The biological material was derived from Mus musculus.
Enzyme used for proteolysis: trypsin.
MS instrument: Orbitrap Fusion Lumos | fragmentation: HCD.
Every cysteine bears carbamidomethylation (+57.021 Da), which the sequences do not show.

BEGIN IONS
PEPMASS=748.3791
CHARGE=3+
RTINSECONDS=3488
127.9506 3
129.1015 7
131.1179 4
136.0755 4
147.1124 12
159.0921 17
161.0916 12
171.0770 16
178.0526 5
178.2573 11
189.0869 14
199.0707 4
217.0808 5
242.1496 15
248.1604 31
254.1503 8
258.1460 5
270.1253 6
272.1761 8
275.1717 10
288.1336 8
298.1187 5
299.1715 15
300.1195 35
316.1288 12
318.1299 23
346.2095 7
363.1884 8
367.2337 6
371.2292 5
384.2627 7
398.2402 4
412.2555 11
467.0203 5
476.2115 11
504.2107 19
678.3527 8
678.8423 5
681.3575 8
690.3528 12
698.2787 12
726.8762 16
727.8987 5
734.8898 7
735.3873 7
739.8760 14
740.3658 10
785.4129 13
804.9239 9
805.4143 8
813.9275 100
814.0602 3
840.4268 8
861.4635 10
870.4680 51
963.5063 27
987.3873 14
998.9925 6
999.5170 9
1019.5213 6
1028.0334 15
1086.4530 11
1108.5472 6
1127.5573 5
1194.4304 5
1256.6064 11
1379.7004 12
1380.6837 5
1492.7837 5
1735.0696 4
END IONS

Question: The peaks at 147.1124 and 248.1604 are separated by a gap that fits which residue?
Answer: The spacing of 101.0480 matches threonine (T), whose residue mass is 101.0477.

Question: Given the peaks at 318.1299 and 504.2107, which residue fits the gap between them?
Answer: The gap equals 186.0808 and corresponds to tryptophan (W), which has a residue mass of 186.0793.

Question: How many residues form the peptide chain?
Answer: 19 amino acid residues.

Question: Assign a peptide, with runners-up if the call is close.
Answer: TSEWIGTLVEQHRETLDTK, firm

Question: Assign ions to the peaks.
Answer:
y14 2+: 813.9275
y15 2+: 870.4680
b3-H2O: 300.1195
y2: 248.1604
y16 2+: 963.5063
b3: 318.1299
b4: 504.2107
imm. W: 159.0921
b2-H2O: 171.0770
y17 2+: 1028.0334
b2: 189.0869
y13 2+: 785.4129
internal EW: 316.1288
a2: 161.0916
y1: 147.1124
y10: 1256.6064
a4: 476.2115
y15-H2O 2+: 861.4635
y8: 999.5170
y14-H2O 2+: 804.9239
internal EW-CO: 288.1336
y11 2+: 678.3527
y3: 363.1884
y14-NH3 2+: 805.4143
y1-H2O: 129.1015
y12 2+ isotope: 735.3873
y12 2+: 734.8898
y17-NH3 2+: 1019.5213
internal SE: 217.0808
internal EW-H2O: 298.1187
internal GTLV: 371.2292
internal SE-H2O: 199.0707